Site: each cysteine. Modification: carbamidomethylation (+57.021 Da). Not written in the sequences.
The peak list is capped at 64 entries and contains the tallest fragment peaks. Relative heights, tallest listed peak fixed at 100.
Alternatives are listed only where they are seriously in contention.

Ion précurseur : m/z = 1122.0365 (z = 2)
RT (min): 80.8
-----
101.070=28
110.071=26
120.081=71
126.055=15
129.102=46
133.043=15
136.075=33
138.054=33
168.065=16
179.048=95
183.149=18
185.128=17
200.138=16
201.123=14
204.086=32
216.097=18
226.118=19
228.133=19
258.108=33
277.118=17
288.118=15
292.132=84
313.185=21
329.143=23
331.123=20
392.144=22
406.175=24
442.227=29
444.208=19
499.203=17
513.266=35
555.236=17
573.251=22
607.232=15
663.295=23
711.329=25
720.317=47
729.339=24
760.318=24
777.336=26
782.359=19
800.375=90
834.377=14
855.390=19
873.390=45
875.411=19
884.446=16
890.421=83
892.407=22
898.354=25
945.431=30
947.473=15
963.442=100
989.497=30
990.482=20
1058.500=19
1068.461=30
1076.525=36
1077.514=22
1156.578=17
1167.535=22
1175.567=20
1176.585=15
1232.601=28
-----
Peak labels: imm(Q) 101.070; imm(F) 120.081; imm(C(cam)) 133.043; imm(Y) 136.075; y1 179.048; b2 185.128; internal NL-CO 200.138; internal TN 216.097; internal NL 228.133; internal QE 258.108; internal FE 277.118; internal EAS 288.118; y2 292.132; b3 313.185; internal QEA 329.143; internal DTN 331.123; internal FED 392.144; y3 406.175; b4 442.227; internal DTNL 444.208; b5 513.266; b7-H2O 711.329; b7 729.339; b8-H2O 782.359; b8 800.375; y7 898.354; b9-H2O 945.431; b9 963.442; b10-H2O 1058.500; y9 1068.461; b10 1076.525; y10 1167.535; b12 1232.601
Peptide: ALQEASEAYLVGLFEDTNLC
Estimated confidence: very strong, 99%
PTMs: only the fixed ones
Molecular formula: C98H151N23O35S
Monoisotopic mass: 2242.0464 Da
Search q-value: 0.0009
Order taken from the database: A1-L2, S6-E7, F14-T17

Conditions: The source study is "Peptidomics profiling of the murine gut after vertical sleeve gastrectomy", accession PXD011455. The sample comes from Mus musculus. The sample: extract: 80% acetonitrile supernatant, HLB solid phase extraction, reduced and alkylated peptides. Proteolytic digestion was not part of the sample preparation. The mass spectrometer used for acquisition was Q Exactive.